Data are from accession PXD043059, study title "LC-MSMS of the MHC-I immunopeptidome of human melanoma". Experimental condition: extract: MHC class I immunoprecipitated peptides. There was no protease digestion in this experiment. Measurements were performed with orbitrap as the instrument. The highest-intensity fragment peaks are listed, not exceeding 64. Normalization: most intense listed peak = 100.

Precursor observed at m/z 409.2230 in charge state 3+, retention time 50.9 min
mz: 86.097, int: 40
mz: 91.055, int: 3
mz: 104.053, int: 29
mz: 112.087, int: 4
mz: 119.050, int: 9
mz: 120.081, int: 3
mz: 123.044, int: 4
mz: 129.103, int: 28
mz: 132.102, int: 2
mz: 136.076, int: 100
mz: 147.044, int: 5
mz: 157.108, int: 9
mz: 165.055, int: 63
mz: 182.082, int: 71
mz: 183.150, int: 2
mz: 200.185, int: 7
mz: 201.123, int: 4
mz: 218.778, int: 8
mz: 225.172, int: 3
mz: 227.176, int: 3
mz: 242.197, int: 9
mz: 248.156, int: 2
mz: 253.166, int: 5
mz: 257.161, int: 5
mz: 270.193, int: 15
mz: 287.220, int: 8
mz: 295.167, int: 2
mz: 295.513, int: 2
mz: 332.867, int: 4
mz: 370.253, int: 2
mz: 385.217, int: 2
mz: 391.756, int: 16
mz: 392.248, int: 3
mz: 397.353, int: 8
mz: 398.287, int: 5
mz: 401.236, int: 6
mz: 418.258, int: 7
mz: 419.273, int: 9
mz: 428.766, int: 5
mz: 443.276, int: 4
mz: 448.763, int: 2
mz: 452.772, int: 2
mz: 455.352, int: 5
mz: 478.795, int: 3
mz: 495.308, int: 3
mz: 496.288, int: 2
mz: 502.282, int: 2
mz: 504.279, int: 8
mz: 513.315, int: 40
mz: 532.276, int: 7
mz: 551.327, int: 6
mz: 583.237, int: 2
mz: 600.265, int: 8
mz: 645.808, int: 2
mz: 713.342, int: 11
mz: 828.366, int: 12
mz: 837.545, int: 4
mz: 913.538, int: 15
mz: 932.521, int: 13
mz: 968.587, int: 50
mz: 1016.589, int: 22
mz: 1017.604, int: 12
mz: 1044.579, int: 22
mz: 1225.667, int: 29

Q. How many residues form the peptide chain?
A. Residue count: 9.

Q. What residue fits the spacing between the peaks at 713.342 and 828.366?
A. The spacing comes out at 115.024. That corresponds to aspartate (D), residue mass 115.027.

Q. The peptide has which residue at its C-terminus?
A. Y = tyrosine.

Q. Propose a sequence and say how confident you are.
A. RIKDIRMMY [99%]

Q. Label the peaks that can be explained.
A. 136.076 [immonium Y] | 182.082 [y1] | 86.097 [immonium L/I] | 513.315 [b4] | 104.053 [immonium M] | 1044.579 [b8] | 1016.589 [a8] | 391.756 [b6 2+] | 270.193 [b2] | 913.538 [b7] | 828.366 [y6] | 713.342 [y5] | 242.197 [a2] | 600.265 [y4] | 532.276 [int. IRMM] | 401.236 [int. IRM] | 398.287 [b3] | 253.166 [b2-NH3] | 257.161 [b4 2+] | 112.087 [immonium R-NH3] | 495.308 [b4-H2O] | 385.217 [int. DIR] | 248.156 [b4-H2O 2+] | 496.288 [b4-NH3] | 583.237 [y4-NH3] | 448.763 [b7-NH3 2+]

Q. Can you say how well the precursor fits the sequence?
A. A theoretical m/z of 409.2230 puts the error at 0.0 ppm.